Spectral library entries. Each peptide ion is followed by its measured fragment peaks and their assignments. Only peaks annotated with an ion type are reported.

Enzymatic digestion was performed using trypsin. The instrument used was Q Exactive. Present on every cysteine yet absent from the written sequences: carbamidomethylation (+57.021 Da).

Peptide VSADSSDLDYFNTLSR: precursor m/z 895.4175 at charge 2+
131.082  24 [internal SA-CO], 136.076  27 [immonium Y], 159.077  43 [internal SA],
159.113  47 [a_2], 169.097  69 [b_2-H2O], 175.071  13 [internal SS],
175.119  49 [y_1], 187.072  17 [internal AD], 187.108  52 [b_2],
203.067  27 [internal DS], 229.119  13 [internal DL], 240.134  27 [b_3-H2O],
262.151  35 [y_2], 272.088  18 [internal DSS-H2O], 274.103  59 [internal SAD],
290.099  15 [internal DSS], 361.135  17 [internal SADS], 373.172  14 [b_4],
375.236  21 [y_3], 476.283  24 [y_4], 590.326  33 [y_5],
737.395  52 [y_6], 900.458  100 [y_7], 1015.485  78 [y_8],
1128.570  49 [y_9], 1243.597  38 [y_10], 1330.629  35 [y_11],
1417.661  31 [y_12], 1532.688  16 [y_13]
Estimated probability: 0.99

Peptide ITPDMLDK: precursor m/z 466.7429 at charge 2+
104.053  7 [immonium M], 129.103  23 [y_1-H2O], 130.087  17 [y_1-NH3],
147.113  34 [y_1], 185.092  19 [internal PD-CO], 187.144  97 [a_2],
213.087  100 [internal PD], 215.139  29 [b_2], 219.080  10 [internal DM-CO],
229.119  3 [internal LD], 244.129  6 [y_2-H2O], 245.113  3 [y_2-NH3],
247.075  14 [internal DM], 262.140  46 [y_2], 314.135  5 [internal TPD],
344.128  71 [internal PDM], 359.676  22 [y_6^2], 360.159  6 [internal DML],
375.224  21 [y_3], 457.212  9 [internal PDML], 475.187  3 [internal DMLD],
506.265  29 [y_4], 572.239  18 [internal PDMLD], 621.292  25 [y_5],
718.345  42 [y_6], 819.394  6 [y_7]
Estimated probability: 0.99

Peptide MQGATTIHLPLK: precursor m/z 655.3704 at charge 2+
101.072  22 [immonium Q], 104.053  100 [immonium M], 110.072  34 [immonium H],
129.103  10 [y_1-H2O], 130.087  12 [y_1-NH3], 147.113  25 [y_1],
183.149  15 [internal LP-CO], 186.088  8 [internal QG], 211.144  9 [internal LP],
223.156  8 [internal IH-CO], 243.080  18 [b_2-NH3], 251.151  15 [internal IH],
260.107  20 [b_2], 260.197  7 [y_2], 317.128  14 [b_3],
352.198  7 [internal TIH], 357.250  38 [y_3], 453.247  8 [internal TTIH],
470.335  9 [y_4], 607.393  6 [y_5], 1050.633  9 [y_10]
Estimated probability: 0.99